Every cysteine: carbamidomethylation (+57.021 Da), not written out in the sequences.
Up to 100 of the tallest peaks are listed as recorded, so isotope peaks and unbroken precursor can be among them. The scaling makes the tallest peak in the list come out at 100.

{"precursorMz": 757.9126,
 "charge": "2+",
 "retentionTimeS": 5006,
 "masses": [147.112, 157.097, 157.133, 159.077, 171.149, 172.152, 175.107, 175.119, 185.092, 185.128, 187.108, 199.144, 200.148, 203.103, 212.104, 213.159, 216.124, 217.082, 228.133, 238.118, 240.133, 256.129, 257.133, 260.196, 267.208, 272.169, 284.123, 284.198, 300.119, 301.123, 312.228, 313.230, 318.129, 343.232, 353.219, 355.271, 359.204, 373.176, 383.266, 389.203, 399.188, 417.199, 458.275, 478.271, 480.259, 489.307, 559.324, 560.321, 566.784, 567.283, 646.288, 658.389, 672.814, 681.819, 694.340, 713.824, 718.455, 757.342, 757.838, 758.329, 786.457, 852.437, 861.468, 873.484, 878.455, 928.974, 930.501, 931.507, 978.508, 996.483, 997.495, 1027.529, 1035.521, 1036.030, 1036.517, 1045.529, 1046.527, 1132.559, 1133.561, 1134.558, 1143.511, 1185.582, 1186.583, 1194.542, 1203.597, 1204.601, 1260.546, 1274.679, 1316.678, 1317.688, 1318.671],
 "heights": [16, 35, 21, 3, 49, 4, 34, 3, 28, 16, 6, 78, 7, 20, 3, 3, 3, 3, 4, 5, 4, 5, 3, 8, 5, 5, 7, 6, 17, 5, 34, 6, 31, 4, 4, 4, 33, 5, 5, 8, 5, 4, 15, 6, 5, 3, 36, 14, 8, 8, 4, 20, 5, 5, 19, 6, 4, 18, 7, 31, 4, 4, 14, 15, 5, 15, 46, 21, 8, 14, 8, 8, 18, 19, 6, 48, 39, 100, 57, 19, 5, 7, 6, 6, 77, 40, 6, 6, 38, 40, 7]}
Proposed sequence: VVLASN(+0.98)GSQVTVSPR
Probability correct: 99%
Alternatives: n/a
PTMs: deamidation on N6; Molecular formula: C64H111N19O23; Mass error: +0.4 ppm; Intensity explained: 68%; Protein match: Outer membrane lipoprotein SlyB (slyB, P0A906); Protein positions: 141-155; Protein's organism: Escherichia coli; Precursor neutral mass: 1513.811 Da
Marked peaks:
157.097  int(SP-CO)
157.133  int(LA-CO)
159.077  int(AS)
171.149  a2
172.152  a2 13C
175.119  y1
185.092  int(SP)
185.128  int(LA)
187.108  int(VS)
199.144  b2
200.148  b2 13C
213.159  int(VL)
228.133  int(QV)
272.169  y2
284.198  int(VLA)
312.228  b3
313.230  b3 13C
355.271  a4
359.204  y3
383.266  b4
458.275  y4
559.324  y5
566.784  y11++
567.283  y11++ 13C
658.389  y6
786.457  y7
873.484  y8
930.501  y9
931.507  y9 13C
1027.529  y10-H2O
1045.529  y10
1046.527  y10 13C
1132.559  y11
1133.561  y11 13C
1134.558  y11 13C2
1185.582  y12-H2O
1186.583  y12-H2O 13C
1203.597  y12
1204.601  y12 13C
1316.678  y13
1317.688  y13 13C

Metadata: Conditions of this sample: organism: Bdellovibrio bacteriovorus; material: cells; extract: whole cell extract; method: Q Exactive, HCD, 120 min gradient. Enzyme: trypsin. Fragment ions were generated by HCD.